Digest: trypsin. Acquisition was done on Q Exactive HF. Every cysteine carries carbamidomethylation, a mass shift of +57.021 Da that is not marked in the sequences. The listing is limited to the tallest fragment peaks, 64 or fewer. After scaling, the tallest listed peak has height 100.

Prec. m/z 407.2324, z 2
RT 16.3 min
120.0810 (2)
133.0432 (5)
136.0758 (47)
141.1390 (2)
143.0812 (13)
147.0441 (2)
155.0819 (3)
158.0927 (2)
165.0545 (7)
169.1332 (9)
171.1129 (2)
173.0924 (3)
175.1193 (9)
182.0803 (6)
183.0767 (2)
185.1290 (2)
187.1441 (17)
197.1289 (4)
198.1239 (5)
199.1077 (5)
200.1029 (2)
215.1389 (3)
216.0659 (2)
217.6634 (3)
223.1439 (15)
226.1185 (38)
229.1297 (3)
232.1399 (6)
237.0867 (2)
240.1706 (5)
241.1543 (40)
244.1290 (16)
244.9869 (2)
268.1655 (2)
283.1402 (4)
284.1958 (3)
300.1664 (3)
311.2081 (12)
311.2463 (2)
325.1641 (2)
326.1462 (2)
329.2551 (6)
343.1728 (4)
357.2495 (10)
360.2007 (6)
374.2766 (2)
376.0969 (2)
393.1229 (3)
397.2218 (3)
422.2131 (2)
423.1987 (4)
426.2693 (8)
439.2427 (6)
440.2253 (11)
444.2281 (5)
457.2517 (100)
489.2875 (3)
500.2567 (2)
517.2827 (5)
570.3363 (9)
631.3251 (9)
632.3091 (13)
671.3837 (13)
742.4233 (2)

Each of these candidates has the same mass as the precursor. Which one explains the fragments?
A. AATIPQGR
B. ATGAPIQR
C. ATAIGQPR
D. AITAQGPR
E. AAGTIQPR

AATIPQGR (A). Matching b and y ions: 10 for A, 3 for B, 7 for C, 5 for D and 5 for E.

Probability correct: 0.99
Interpreted peaks: 457.2517 (y4), 226.1185 (b3-H2O), 187.1441 (internal TI-CO), 244.1290 (b3), 671.3837 (y6), 143.0812 (b2), 440.2253 (y4-NH3), 175.1193 (y1), 570.3363 (y5), 360.2007 (y3), 439.2427 (y4-H2O), 232.1399 (y2), 343.1728 (y3-NH3), 283.1402 (internal PQG), 197.1289 (internal TI-H2O), 229.1297 (y4^2), 215.1389 (internal TI), 155.0819 (internal AT-H2O), 173.0924 (internal AT), 158.0927 (y1-NH3), 742.4233 (y7)